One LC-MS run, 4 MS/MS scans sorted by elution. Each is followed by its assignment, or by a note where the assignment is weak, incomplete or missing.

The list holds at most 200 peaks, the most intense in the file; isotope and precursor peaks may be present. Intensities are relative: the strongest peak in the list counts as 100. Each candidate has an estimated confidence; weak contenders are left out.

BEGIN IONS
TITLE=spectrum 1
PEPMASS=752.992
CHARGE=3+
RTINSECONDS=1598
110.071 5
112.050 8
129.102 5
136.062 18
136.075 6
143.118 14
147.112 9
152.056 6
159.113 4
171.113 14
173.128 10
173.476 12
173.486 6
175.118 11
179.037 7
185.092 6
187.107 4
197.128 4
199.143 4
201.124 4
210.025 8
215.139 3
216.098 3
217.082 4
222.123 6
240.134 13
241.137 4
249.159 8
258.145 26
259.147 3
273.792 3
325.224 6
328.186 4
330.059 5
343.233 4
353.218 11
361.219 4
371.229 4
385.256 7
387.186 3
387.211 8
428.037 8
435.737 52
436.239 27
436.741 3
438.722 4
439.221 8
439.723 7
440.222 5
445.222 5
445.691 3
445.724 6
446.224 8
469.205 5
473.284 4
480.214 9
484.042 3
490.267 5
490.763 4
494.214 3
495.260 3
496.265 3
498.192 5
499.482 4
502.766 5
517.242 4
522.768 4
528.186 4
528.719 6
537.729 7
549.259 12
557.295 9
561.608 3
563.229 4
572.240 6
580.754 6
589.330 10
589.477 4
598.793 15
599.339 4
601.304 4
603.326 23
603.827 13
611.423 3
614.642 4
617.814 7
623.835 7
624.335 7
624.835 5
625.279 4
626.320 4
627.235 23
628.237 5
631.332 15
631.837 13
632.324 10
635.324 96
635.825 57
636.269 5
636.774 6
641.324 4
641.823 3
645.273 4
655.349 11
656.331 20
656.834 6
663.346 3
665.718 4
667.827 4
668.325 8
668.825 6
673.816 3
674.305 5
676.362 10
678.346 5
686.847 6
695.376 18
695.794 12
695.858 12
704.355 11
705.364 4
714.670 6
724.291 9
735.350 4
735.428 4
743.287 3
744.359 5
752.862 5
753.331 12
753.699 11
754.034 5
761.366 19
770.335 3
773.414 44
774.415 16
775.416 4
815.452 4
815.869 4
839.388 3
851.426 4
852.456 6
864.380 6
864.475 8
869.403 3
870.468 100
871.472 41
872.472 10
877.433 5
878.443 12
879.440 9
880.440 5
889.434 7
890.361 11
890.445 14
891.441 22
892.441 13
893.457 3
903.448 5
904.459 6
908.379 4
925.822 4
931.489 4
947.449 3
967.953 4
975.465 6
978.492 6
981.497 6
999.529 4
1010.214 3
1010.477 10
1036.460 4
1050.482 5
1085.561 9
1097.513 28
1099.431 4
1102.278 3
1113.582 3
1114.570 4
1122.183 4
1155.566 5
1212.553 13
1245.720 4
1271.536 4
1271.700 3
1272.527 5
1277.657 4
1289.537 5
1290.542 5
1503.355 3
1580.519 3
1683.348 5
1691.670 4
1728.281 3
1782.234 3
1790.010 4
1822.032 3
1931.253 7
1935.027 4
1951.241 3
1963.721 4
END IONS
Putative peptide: GSESHEPPS[+79.9663]PSSQPPSVESVR
Match confidence: 0.90
Other possibilities: nothing close
Labelled peaks:
* 110.071 = imm(H)
* 175.118 = y1+
* 361.219 = y3+
* 387.211 = y7++
* 435.737 = y8++
* 436.239 = y8++ 13C
* 436.741 = y8++ 13C2
* 490.267 = y4+
* 494.214 = b10-H3PO4++
* 498.192 = b5+
* 537.729 = b11-H3PO4++
* 589.330 = y5+
* 626.320 = y12-H2O++
* 627.235 = b6+
* 628.237 = b6+ 13C
* 635.324 = y12++
* 635.825 = y12++ 13C
* 645.273 = b13-H3PO4++
* 676.362 = y6+
* 724.291 = b7+
* 773.414 = y7+
* 774.415 = y7+ 13C
* 775.416 = y7+ 13C2
* 815.869 = y15++
* 852.456 = y8-H2O+
* 870.468 = y8+
* 871.472 = y8+ 13C
* 872.472 = y8+ 13C2
* 890.361 = b9-H3PO4+
* 981.497 = y9-NH3+
* 1085.561 = y10+
* 1155.566 = y11-NH3+
* 1289.537 = b13-H3PO4+
* 1290.542 = b13-H3PO4+ 13C

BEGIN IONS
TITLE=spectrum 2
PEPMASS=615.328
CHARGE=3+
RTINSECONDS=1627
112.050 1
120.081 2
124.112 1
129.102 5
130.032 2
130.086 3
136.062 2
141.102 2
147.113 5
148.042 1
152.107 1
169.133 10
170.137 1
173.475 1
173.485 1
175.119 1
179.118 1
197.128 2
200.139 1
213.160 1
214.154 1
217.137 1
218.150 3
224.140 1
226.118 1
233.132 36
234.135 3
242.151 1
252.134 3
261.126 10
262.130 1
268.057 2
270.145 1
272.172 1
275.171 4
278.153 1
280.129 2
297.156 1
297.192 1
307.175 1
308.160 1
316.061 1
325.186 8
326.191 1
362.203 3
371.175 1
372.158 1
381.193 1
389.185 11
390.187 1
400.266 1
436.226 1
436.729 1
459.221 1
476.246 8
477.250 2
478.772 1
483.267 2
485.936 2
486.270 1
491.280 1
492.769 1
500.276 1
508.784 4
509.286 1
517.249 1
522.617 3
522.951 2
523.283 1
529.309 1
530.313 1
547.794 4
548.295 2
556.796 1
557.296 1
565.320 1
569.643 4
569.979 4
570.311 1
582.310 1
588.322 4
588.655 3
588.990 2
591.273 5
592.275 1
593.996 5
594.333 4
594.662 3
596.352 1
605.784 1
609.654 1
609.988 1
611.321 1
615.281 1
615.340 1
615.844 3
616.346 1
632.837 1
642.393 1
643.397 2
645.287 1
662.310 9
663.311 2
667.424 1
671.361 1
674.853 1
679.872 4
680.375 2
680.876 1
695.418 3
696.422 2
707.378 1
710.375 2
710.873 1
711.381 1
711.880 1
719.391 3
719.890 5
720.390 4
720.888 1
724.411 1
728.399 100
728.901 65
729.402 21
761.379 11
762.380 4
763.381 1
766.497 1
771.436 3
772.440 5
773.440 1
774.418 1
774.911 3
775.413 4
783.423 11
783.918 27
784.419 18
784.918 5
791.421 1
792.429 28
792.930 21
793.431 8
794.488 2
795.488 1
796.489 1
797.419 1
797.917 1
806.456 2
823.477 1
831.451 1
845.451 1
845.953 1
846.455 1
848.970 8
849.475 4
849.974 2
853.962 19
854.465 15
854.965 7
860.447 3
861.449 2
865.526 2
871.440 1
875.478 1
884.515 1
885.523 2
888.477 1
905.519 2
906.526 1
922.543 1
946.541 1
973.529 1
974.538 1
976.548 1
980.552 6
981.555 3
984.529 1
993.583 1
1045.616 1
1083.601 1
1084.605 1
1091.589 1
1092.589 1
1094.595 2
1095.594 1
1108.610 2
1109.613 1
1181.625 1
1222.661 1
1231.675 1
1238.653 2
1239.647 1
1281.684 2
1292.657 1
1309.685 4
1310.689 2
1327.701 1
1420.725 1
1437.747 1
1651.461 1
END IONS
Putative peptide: M[+15.9949]IQPQTRLVVADNSGAK
Match confidence: 0.99
Other possibilities: nothing close
Labelled peaks:
* 129.102 = y1-H2O+
* 130.086 = y1-NH3+
* 147.113 = y1+
* 197.128 = b2-CH4SO+
* 200.139 = y2-H2O+
* 213.160 = internal LV
* 214.154 = internal IQ-CO
* 218.150 = y2+
* 226.118 = internal QP
* 233.132 = a2+
* 234.135 = a2+ 13C
* 242.151 = internal IQ
* 261.126 = b2+
* 262.130 = b2+ 13C
* 275.171 = y3+
* 325.186 = b3-CH4SO+
* 326.191 = b3-CH4SO+ 13C
* 362.203 = y4+
* 371.175 = b3-H2O+
* 372.158 = b3-NH3+
* 381.193 = y8++
* 389.185 = b3+
* 390.187 = b3+ 13C
* 436.226 = b7++
* 436.729 = b7++ 13C
* 459.221 = y5-NH3+
* 476.246 = y5+
* 477.250 = y5+ 13C
* 483.267 = internal PQTR
* 485.936 = y14+++
* 486.270 = y14+++ 13C
* 492.769 = b8++
* 565.320 = y11++
* 591.273 = y6+
* 592.275 = y6+ 13C
* 593.996 = precursor-CH4SO+++
* 594.333 = precursor-CH4SO+++ 13C
* 594.662 = precursor-CH4SO+++ 13C2
* 596.352 = internal PQTRL
* 609.654 = precursor-NH3+++
* 609.988 = precursor-NH3+++ 13C
* 645.287 = y7-NH3+
* 662.310 = y7+
* 663.311 = y7+ 13C
* 671.361 = y13-NH3++
* 679.872 = y13++
* 680.375 = y13++ 13C
* 680.876 = y13++ 13C2
* 695.418 = internal PQTRLV
* 696.422 = internal PQTRLV 13C
* 719.391 = y14-H2O++
* 719.890 = y14-NH3++
* 720.390 = y14-NH3++ 13C
* 720.888 = y14-NH3++ 13C2
* 728.399 = y14++
* 728.901 = y14++ 13C
* 729.402 = y14++ 13C2
* 761.379 = y8+
* 762.380 = y8+ 13C
* 763.381 = y8+ 13C2
* 783.423 = y15-H2O++
* 783.918 = y15-NH3++
* 784.419 = y15-NH3++ 13C
* 784.918 = y15-NH3++ 13C2
* 792.429 = y15++
* 792.930 = y15++ 13C
* 793.431 = y15++ 13C2
* 848.970 = y16++
* 849.475 = y16++ 13C
* 849.974 = y16++ 13C2
* 860.447 = y9+
* 861.449 = y9+ 13C
* 871.440 = b7+
* 973.529 = y10+
* 974.538 = y10+ 13C
* 984.529 = b8+
* 1083.601 = b9+
* 1084.605 = b9+ 13C

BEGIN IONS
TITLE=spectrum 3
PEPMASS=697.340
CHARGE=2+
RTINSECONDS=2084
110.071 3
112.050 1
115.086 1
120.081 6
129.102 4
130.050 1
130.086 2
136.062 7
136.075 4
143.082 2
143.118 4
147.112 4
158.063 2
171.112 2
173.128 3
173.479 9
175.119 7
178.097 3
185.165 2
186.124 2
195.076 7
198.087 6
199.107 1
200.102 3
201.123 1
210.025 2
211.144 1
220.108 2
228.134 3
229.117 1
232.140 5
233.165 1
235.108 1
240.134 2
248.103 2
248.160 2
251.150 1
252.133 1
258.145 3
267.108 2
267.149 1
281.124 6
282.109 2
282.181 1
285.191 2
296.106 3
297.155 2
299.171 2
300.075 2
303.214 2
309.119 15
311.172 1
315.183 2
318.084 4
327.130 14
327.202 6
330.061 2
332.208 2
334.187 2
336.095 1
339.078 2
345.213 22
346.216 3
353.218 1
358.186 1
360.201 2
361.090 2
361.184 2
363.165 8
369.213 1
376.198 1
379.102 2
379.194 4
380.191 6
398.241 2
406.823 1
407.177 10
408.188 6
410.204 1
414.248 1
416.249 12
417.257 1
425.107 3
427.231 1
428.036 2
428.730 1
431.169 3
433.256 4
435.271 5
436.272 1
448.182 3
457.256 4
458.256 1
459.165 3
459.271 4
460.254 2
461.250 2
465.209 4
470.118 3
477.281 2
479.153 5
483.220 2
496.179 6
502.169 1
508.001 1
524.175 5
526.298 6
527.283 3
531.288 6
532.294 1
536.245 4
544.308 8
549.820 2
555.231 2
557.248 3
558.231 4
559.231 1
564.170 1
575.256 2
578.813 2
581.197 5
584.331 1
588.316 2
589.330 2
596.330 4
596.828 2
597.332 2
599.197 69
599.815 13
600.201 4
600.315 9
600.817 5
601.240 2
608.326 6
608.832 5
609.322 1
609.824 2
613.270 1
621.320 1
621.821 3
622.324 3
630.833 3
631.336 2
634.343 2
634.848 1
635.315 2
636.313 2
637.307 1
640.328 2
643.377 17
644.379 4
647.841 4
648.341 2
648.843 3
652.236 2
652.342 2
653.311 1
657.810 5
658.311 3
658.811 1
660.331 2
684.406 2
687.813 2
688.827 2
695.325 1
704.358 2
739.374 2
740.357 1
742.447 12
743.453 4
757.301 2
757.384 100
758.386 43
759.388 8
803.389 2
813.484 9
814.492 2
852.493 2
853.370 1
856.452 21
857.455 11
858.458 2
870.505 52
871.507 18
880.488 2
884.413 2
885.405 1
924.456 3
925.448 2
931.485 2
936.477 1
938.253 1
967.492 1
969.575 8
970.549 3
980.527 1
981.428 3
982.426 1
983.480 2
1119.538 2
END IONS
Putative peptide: [+42.0106]-ST[+79.9663]NVGAVVQAPTK
Match confidence: 0.75
Other possibilities: [+42.0106]-S[+79.9663]TNVGAVVQAPTK [0.25]
Labelled peaks (first sequence):
* 129.102 = y1-H2O+
* 130.050 = b1+
* 130.086 = y1-NH3+
* 147.112 = y1+
* 228.134 = internal VGA
* 248.160 = y2+
* 297.155 = internal QAP
* 299.171 = internal VQA
* 327.130 = b3-H3PO4+
* 327.202 = y3-H2O+
* 345.213 = y3+
* 346.216 = y3+ 13C
* 398.241 = y4-H2O+
* 416.249 = y4+
* 417.257 = y4+ 13C
* 425.107 = b3+
* 483.220 = b5-H3PO4+
* 496.179 = a4+
* 524.175 = b4+
* 526.298 = y5-H2O+
* 527.283 = y5-NH3+
* 544.308 = y5+
* 564.170 = b5-NH3+
* 581.197 = b5+
* 643.377 = y6+
* 644.379 = y6+ 13C
* 652.236 = b6+
* 688.827 = precursor-NH3++
* 742.447 = y7+
* 743.453 = y7+ 13C
* 813.484 = y8+
* 814.492 = y8+ 13C
* 852.493 = y9-H2O+
* 870.505 = y9+
* 871.507 = y9+ 13C
* 969.575 = y10+

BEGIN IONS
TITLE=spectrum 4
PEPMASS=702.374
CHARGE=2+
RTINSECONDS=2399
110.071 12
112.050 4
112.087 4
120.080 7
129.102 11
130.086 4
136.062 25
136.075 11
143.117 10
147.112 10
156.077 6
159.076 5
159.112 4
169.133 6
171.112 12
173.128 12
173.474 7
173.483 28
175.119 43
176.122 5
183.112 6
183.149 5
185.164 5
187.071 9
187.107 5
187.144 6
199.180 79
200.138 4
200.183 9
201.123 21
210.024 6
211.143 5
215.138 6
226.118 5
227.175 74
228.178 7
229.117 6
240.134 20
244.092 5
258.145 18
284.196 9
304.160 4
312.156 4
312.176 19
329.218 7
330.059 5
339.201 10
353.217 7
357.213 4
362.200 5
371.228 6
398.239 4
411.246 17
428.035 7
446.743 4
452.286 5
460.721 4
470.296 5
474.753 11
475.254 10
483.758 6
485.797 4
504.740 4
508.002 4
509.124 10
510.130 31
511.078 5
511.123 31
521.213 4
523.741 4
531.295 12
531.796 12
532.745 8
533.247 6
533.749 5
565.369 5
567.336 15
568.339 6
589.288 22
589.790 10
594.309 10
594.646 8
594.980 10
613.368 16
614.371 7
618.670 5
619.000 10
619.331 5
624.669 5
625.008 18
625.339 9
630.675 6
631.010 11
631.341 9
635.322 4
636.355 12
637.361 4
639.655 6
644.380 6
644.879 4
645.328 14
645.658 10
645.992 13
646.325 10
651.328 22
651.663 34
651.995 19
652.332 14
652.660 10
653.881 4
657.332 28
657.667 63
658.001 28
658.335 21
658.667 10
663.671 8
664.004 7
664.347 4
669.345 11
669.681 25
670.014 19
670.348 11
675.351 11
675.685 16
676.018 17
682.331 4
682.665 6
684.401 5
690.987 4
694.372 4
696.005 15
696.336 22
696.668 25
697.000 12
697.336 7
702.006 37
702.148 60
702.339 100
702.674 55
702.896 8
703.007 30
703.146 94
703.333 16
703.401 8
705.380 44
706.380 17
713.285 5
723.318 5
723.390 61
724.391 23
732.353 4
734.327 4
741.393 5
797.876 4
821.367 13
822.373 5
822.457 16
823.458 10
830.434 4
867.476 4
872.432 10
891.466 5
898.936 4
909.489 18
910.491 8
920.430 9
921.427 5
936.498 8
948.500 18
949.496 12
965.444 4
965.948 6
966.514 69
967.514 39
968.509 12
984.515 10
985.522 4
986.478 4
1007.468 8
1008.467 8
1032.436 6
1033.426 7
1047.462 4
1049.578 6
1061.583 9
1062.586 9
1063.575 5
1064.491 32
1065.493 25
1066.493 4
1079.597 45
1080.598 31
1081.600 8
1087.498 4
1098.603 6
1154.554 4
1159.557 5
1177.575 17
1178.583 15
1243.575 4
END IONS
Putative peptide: LLLGSVSS[+79.9663]GVVHR
Match confidence: 0.95
Other possibilities: nothing close
Labelled peaks:
* 110.071 = imm(H)
* 112.087 = imm(R-NH3)
* 175.119 = y1+
* 176.122 = y1+ 13C
* 199.180 = a2+
* 200.183 = a2+ 13C
* 227.175 = b2+
* 228.178 = b2+ 13C
* 240.134 = internal LGS-H2O
* 258.145 = internal LGS
* 284.196 = internal LLG
* 312.176 = y2+
* 357.213 = internal LGSV
* 362.200 = y7-H3PO4++
* 371.228 = internal LLGS
* 411.246 = y3+
* 460.721 = y8++
* 483.758 = y10-H3PO4++
* 523.741 = y10-H2O++
* 532.745 = y10++
* 533.247 = y10++ 13C
* 533.749 = y10++ 13C2
* 565.369 = b6-H2O+
* 567.336 = y5+
* 568.339 = y5+ 13C
* 589.288 = y11++
* 589.790 = y11++ 13C
* 636.355 = y6-H3PO4+
* 637.361 = y6-H3PO4+ 13C
* 723.390 = y7-H3PO4+
* 724.391 = y7-H3PO4+ 13C
* 734.327 = y6+
* 821.367 = y7+
* 822.373 = y7+ 13C
* 822.457 = y8-H3PO4+
* 823.458 = y8-H3PO4+ 13C
* 909.489 = y9-H3PO4+
* 910.491 = y9-H3PO4+ 13C
* 920.430 = y8+
* 921.427 = y8+ 13C
* 966.514 = y10-H3PO4+
* 967.514 = y10-H3PO4+ 13C
* 968.509 = y10-H3PO4+ 13C2
* 1007.468 = y9+
* 1008.467 = y9+ 13C
* 1047.462 = y10-NH3+
* 1064.491 = y10+
* 1065.493 = y10+ 13C
* 1066.493 = y10+ 13C2
* 1079.597 = y11-H3PO4+
* 1080.598 = y11-H3PO4+ 13C
* 1081.600 = y11-H3PO4+ 13C2
* 1159.557 = y11-H2O+
* 1177.575 = y11+
* 1178.583 = y11+ 13C

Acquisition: The sample analysed here came from Alicyclobacillus acidoterrestris. The study asks how the juice-spoilage bacterium Alicyclobacillus acidoterrestris responds to acid stress at the level of protein phosphorylation. Log-phase cells were moved into medium at pH 2.0, 2.5, 3.0 or 4.0 (control) for 20 or 60 minutes and analysed by quantitative phosphoproteomics. The proteins had been digested by trypsin. Data were collected with HCD fragmentation on Q Exactive HF.